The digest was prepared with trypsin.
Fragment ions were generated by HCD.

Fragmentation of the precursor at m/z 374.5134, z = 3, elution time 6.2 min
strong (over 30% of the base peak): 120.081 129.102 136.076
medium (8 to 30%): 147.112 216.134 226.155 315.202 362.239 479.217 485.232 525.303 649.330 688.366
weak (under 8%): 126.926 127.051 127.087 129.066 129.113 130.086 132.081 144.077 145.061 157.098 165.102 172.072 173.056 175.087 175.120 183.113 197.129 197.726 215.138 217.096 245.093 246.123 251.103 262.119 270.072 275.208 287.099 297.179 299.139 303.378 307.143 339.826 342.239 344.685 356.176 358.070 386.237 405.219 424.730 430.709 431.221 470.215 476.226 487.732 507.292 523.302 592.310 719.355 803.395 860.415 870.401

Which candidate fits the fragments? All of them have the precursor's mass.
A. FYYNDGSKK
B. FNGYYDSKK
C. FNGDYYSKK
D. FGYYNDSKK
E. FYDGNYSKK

Option C, FNGDYYSKK. Compare the matched b and y ions: 4 for A, 8 for B, 11 for C, 4 for D and 5 for E.

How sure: confident, 99%
Explained peaks:
ion	m/z
Imm-F	120.081
y1-H2O	129.102
y1-NH3	130.086
Imm-Y	136.076
int NG-CO	144.077
int GD-CO	145.061
y1	147.112
int NG	172.072
int GD	173.056
int SK	216.134
b2-NH3	245.093
int YS	251.103
b2	262.119
y2	275.208
int NGD	287.099
y5++	344.685
y3	362.239
y7++	430.709
y8++	487.732
y4-H2O	507.292
y4	525.303
y5	688.366
y6	803.395
y7	860.415